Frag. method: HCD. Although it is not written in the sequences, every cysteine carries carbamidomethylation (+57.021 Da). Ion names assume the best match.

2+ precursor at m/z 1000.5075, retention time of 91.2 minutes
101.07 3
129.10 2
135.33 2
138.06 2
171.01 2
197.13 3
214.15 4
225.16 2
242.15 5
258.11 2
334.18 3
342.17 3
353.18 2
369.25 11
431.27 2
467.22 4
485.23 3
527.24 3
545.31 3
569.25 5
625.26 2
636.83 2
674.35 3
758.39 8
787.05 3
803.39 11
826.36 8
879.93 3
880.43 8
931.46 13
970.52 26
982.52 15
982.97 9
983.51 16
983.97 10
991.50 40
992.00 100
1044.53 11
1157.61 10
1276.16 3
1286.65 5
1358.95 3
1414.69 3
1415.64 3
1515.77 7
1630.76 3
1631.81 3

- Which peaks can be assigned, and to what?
  - a1, 101.07
- y1-H2O, 129.10
- a2, 214.15
- b2, 242.15
- internal-QE, 258.11
- b3-NH3, 353.18
- y3, 431.27
- b4-H2O, 467.22
- b4, 485.23
- y4, 545.31
- b5-NH3, 569.25
- y5, 674.35
- y12(2+), 758.39
- y6, 803.39
- b7-NH3, 826.36
- y14(2+), 879.93
- y7, 931.46
- prec-H2O(2+), 991.50
- prec-NH3(2+), 992.00
- y8, 1044.53
- y9, 1157.61
- y10, 1286.65
- y12, 1515.77

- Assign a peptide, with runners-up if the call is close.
  QLQDTQELLQEENRQK, probability 99%

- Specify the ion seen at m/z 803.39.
  m/z 803.39, ion y6, the last 6 residues (EENRQK), charge 1+.